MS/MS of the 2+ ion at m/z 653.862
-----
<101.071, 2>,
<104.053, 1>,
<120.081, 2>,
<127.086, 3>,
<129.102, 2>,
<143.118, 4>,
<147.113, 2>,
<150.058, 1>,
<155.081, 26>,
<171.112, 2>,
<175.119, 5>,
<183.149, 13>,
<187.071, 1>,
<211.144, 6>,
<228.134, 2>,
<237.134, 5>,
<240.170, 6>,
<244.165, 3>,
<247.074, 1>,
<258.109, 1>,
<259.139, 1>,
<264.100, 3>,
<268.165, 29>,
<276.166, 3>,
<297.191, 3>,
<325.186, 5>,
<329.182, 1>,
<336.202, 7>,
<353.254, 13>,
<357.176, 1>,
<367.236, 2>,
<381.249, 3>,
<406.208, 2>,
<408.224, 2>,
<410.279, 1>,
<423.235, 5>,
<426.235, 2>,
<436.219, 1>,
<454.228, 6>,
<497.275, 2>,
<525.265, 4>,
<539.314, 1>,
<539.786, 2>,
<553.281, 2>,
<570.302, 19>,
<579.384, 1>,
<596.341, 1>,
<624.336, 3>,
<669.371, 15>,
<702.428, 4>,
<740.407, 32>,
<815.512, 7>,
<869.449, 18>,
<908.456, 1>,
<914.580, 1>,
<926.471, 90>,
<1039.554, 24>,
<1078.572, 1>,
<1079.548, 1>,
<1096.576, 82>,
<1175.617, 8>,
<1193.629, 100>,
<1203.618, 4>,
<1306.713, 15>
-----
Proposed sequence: LPGLGEAVFFTR - 99%
Molecular formula: C62H95N15O16; Calculated monoisotopic mass: 1305.7081 Da; Cleavages seen: 11 of 11; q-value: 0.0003; Observed mass: 1305.709 Da; Residues whose order the peaks leave open: none
Identified fragments:
120.081 → imm. F
127.086 → internal PG-CO
143.118 → internal GL-CO
155.081 → internal PG
171.112 → internal GL
175.119 → y1
183.149 → a2
187.071 → internal GE
211.144 → b2
228.134 → internal GLG
240.170 → a3
258.109 → internal GEA
259.139 → y2-NH3
268.165 → b3
276.166 → y2
325.186 → internal PGLG
353.254 → a4
357.176 → internal GLGE
381.249 → b4
406.208 → y3-NH3
423.235 → y3
454.228 → internal PGLGE
525.265 → internal PGLGEA
539.786 → y10-H2O++
553.281 → y4-NH3
570.302 → y4
669.371 → y5
740.407 → y6
869.449 → y7
908.456 → y8-H2O
926.471 → y8
1039.554 → y9
1078.572 → y10-H2O
1079.548 → y10-NH3
1096.576 → y10
1175.617 → y11-H2O
1193.629 → y11
1306.713 → parent

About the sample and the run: Protease for the digest: trypsin. The spectra were recorded on Orbitrap Fusion Lumos.